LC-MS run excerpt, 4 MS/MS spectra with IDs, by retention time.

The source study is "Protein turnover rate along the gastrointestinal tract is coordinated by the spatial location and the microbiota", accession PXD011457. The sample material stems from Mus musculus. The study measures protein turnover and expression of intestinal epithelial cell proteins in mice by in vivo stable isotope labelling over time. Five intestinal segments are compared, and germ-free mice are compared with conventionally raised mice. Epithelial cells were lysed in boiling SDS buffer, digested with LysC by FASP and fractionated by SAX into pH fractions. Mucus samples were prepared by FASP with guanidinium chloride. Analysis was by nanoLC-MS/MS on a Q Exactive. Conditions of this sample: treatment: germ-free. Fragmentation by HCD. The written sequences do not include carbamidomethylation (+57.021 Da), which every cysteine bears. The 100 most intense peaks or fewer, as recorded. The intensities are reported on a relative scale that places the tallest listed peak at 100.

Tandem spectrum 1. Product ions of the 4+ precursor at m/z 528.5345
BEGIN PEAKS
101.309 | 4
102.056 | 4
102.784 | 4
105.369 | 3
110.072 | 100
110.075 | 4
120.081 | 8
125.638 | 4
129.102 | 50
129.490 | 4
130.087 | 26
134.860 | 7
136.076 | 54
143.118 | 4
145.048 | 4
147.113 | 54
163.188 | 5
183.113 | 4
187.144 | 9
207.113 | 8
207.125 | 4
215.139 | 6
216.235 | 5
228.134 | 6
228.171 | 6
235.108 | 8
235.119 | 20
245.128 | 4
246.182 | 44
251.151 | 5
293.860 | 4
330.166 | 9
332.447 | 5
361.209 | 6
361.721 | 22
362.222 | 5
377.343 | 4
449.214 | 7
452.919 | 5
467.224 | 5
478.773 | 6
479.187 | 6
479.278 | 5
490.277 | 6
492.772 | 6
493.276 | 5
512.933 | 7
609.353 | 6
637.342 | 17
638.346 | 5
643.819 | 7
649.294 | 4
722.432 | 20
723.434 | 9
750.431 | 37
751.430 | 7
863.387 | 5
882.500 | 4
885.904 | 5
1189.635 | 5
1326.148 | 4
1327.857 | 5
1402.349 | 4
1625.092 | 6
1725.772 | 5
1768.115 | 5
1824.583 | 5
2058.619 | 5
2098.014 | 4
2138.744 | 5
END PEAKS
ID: YAVRFIPHEN[Deamidated]GIHTIDVK at M+1
Certainty: strong
Modified residues: deamidation on N10
Monoisotopic mass: 2109.1007 Da
Peak assignments: 147.11 y1, 246.18 y2, 361.21 y3, 882.50 y8, 235.11 b2, 490.28 b4, 637.34 b5, 750.43 b6, 492.77 b8^2, 129.10 y1-H2O, 130.09 y1-NH3, 228.17 y2-H2O, 207.11 a2, 609.35 a5, 722.43 a6, 187.14 internal TI-CO, 207.13 internal PH-CO, 215.14 internal TI, 235.12 internal PH, 251.15 internal IH, 330.17 internal TID, 467.22 internal HTID, 479.19 internal PHEN[Deamidated], 649.29 internal PHEN[Deamidated]GI, 102.06 imm(E), 110.07 imm(H), 120.08 imm(F), 136.08 imm(Y), 493.28 b8^2 M+1, 638.35 b5 M+1, 723.43 a6 M+1, 751.43 b6 M+1

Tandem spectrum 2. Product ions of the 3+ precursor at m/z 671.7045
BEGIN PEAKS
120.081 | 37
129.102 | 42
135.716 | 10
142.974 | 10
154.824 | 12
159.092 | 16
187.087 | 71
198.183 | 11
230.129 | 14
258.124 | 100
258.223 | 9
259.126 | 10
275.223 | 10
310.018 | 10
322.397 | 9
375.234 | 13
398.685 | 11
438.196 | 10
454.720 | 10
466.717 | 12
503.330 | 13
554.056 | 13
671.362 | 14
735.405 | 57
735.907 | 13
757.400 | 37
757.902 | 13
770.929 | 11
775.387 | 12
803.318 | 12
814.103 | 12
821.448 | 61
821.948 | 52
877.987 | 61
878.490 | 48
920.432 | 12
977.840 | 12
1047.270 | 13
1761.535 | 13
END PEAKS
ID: AWITAPVALREGEDLSRK at M+1
Certainty: strong
Modified residues: none
Monoisotopic mass: 2011.0851 Da
Peak assignments: 503.33 y4, 735.41 y13^2, 770.93 y14^2, 821.45 y15^2, 877.99 y16^2, 258.12 b2, 129.10 y1-H2O, 230.13 a2, 159.09 imm(W), 259.13 b2 M+1, 735.91 y13^2 M+1, 821.95 y15^2 M+1, 878.49 y16^2 M+1

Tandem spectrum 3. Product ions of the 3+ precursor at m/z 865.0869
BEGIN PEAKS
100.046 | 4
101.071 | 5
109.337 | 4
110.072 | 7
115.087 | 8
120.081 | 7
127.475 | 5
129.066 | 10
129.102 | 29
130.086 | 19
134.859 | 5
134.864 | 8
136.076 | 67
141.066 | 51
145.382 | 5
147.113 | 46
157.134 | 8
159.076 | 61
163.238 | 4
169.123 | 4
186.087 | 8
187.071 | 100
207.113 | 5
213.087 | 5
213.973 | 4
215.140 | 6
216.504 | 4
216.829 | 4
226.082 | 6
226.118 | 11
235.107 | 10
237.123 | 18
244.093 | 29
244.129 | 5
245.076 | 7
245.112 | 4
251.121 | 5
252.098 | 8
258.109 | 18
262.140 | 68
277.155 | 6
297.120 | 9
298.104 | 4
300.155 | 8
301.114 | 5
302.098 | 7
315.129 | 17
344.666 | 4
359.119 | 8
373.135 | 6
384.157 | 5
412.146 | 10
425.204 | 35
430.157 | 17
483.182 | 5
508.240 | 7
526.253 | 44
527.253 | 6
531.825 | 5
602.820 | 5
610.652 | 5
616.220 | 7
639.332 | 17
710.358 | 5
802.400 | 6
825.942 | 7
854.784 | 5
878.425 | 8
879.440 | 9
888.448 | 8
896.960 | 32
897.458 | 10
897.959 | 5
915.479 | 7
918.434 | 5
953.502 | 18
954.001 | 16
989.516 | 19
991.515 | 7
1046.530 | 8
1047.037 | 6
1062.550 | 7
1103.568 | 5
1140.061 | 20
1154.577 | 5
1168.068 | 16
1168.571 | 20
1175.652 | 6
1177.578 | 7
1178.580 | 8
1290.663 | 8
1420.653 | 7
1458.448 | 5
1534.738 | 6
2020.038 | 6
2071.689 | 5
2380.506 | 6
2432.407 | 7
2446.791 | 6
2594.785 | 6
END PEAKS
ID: ADAGGEDAILQTRTYDLYITYDK at M+1
Certainty: very strong
Modified residues: none
Monoisotopic mass: 2591.2391 Da
Peak assignments: 147.11 y1, 262.14 y2, 425.20 y3, 526.25 y4, 639.33 y5, 802.40 y6, 915.48 y7, 896.96 y14^2, 953.50 y15^2, 1046.53 y17^2, 1168.07 y20^2, 187.07 b2, 258.11 b3, 315.13 b4, 616.22 b7, 129.10 y1-H2O, 130.09 y1-NH3, 244.13 y2-H2O, 245.11 y2-NH3, 508.24 y4-H2O, 1534.74 y12-NH3, 888.45 y14-NH3^2, 297.12 b4-H2O, 483.18 b6-H2O, 159.08 a2, 129.07 internal AG, 186.09 internal AGG, 215.14 internal IT, 244.09 internal DAG, 245.08 internal ED, 277.16 internal LY, 300.16 internal DAI, 301.11 internal DAGG, 302.10 internal GED, 359.12 internal GGED, 373.14 internal GEDA, 101.07 imm(Q), 136.08 imm(Y), 527.25 y4 M+1, 897.46 y14^2 M+1, 897.96 y14^2 M+2, 954.00 y15^2 M+1, 1047.04 y17^2 M+1, 1168.57 y20^2 M+1

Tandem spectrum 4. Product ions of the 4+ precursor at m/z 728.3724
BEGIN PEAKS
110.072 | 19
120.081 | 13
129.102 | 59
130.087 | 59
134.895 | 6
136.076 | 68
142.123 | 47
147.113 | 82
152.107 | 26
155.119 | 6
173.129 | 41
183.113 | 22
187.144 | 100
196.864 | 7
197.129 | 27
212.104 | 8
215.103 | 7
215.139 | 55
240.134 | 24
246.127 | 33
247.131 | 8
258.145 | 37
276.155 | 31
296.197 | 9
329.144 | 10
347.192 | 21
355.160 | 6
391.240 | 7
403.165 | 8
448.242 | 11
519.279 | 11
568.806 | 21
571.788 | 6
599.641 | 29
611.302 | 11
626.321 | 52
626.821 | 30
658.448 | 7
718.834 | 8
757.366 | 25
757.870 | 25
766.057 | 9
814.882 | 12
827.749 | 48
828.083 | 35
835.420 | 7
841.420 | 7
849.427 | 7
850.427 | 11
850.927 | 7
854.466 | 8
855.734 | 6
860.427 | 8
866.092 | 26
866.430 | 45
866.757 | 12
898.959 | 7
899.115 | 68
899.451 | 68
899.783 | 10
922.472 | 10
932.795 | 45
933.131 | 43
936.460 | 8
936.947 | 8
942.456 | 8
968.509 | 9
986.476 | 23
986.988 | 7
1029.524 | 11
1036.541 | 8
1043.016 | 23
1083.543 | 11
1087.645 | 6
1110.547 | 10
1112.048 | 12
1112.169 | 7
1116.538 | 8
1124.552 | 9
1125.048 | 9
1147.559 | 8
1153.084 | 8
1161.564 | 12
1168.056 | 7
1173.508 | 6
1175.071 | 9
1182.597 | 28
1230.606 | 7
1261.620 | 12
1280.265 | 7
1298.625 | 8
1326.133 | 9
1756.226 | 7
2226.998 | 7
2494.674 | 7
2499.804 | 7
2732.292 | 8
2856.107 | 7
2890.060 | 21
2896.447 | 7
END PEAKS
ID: LTVDNAVARDLIDFDDRQQIYTAEK at M+1
Certainty: very strong
Modified residues: none
Monoisotopic mass: 2908.4567 Da
Peak assignments: 147.11 y1, 276.16 y2, 347.19 y3, 448.24 y4, 611.30 y5, 568.81 y9^2, 626.32 y10^2, 757.37 y12^2, 814.88 y13^2, 766.06 y19^3, 827.75 y21^3, 1298.63 y22^2, 866.09 y22^3, 899.12 y23^3, 932.80 y24^3, 215.14 b2, 1029.52 b18^2, 129.10 y1-H2O, 130.09 y1-NH3, 258.15 y2-H2O, 835.42 y7-NH3, 197.13 b2-H2O, 296.20 b3-H2O, 187.14 a2, 215.10 internal VD, 329.14 internal VDN, 120.08 imm(F), 136.08 imm(Y), 626.82 y10^2 M+1, 757.87 y12^2 M+1, 828.08 y21^3 M+1, 866.43 y22^3 M+1, 866.76 y22^3 M+2, 899.45 y23^3 M+1, 899.78 y23^3 M+2, 933.13 y24^3 M+1